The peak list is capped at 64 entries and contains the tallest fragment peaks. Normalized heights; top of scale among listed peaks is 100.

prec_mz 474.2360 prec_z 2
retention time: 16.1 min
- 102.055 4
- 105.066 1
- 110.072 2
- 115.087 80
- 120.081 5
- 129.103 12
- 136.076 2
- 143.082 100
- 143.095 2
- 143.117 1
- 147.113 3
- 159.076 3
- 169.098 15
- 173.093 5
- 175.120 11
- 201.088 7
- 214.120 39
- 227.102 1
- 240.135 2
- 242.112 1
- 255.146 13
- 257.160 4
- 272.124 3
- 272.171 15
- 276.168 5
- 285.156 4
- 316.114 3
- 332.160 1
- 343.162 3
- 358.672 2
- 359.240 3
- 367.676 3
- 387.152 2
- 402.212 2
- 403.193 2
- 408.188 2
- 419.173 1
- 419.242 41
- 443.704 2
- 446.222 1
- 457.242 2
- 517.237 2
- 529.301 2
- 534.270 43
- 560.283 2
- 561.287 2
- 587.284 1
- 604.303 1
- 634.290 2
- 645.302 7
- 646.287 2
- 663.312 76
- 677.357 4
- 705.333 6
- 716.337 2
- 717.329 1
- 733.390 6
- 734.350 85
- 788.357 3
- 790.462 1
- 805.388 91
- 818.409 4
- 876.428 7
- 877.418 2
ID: AAAAEDFPR - 0.99
Modifications: none; Formula: C41H62N12O14; Theoretical neutral mass: 946.4508 Da; Mass error: +7.0 ppm; From protein: Acyl-CoA synthetase (C3Y92_09050, A0A4P6HLD0); Location: 176-184
Fragment ions:
102.055: immonium E
115.087: a2
120.081: immonium F
143.082: b2
173.093: internal AE-CO
175.120: y1
201.088: internal AE
214.120: b3
255.146: y2-NH3
257.160: a4
272.124: internal AAE
272.171: y2
285.156: b4
316.114: internal AED
332.160: y5++
343.162: internal AAAE
358.672: y6-H2O++
367.676: y6++
387.152: internal AAED
402.212: y3-NH3
403.193: y7++
419.242: y3
517.237: y4-NH3
534.270: y4
645.302: y5-H2O
646.287: y5-NH3
663.312: y5
716.337: y6-H2O
717.329: y6-NH3
734.350: y6
788.357: y7-NH3
805.388: y7
876.428: y8

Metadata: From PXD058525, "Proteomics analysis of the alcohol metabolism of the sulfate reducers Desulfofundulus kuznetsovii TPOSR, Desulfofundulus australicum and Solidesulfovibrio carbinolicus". Sample details: material: cells; genotype: wild type; treatment: electron donor: methanol; dose: 20 mM; medium: sulfate basal medium with cobalt and vitamin B12; time: mid-exponential phase. The enzyme used for digestion was trypsin. Tandem mass spectra were obtained on Orbitrap Exploris 480 by means of HCD fragmentation.